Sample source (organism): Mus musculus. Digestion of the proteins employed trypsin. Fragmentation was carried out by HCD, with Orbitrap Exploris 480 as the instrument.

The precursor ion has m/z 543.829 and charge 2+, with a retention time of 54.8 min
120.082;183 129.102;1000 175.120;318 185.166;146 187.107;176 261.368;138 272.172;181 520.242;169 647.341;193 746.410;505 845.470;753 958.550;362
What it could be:
#1 KLVVTIEER (high, 99%)
Modified residues: none; Molecular formula: C48H87N13O15; Calculated mass: 1085.6445 Da; Matched intensity: 52%; Bonds covered: 5 of 8; Source protein: Guanylate-binding protein 3 (Gbp3, Q61107); Residues the ladder does not order: T5-E8
Assignments:
ion	m/z
y1	175.120
y5	647.341
y6	746.410
y7	845.470
y8	958.550